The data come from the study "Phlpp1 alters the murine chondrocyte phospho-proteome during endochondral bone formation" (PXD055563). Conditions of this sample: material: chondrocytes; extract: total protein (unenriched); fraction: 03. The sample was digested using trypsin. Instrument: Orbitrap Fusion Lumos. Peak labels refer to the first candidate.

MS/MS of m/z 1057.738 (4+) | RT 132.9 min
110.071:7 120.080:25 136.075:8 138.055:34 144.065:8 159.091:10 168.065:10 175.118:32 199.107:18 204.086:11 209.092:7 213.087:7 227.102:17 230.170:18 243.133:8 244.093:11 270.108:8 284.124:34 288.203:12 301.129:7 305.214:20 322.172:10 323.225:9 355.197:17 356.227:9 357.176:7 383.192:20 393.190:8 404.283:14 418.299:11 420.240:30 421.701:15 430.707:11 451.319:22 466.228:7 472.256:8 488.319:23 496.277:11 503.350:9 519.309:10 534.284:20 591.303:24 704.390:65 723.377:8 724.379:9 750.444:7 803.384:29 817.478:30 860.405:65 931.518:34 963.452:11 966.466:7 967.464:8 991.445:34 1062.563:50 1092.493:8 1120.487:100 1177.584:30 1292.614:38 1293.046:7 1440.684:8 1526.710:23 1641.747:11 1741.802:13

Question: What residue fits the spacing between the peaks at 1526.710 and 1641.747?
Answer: Observed difference: 115.037. Matching residue: aspartate (D). Residue mass: 115.027.

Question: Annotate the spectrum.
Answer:
| m/z | ion |
|---|---|
| 1120.487 | b8 |
| 704.390 | y6 |
| 860.405 | b6 |
| 1062.563 | y9 |
| 1292.614 | y11 |
| 284.124 | internal PEG |
| 991.445 | b7 |
| 931.518 | y8 |
| 175.118 | y1 |
| 420.240 | b1 |
| 1177.584 | y10 |
| 817.478 | y7 |
| 803.384 | b5 |
| 120.080 | imm(F) |
| 591.303 | b3 |
| 1526.710 | y13 |
| 488.319 | y4 |
| 305.214 | cleaved tag |
| 383.192 | internal PEGV |
| 534.284 | b2 |
| 199.107 | internal EP-CO |
| 227.102 | internal EP |
| 288.203 | y2 |
| 1641.747 | y14 |
| 244.093 | internal NE |
| 963.452 | a7 |
| 496.277 | internal PEGVI |
| 159.091 | imm(W) |
| 270.108 | internal GPD |
| 243.133 | internal IE |
| 1092.493 | a8 |
| 357.176 | internal NEI |
| 209.092 | internal EP-H2O |
| 213.087 | internal PD |
| 301.129 | internal NW |

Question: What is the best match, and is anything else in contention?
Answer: [TMTpro]-DNGPDGMEPEGVIESNWNEIVDSFDDMNLSESLLR (confident)

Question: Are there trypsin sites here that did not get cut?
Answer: None present.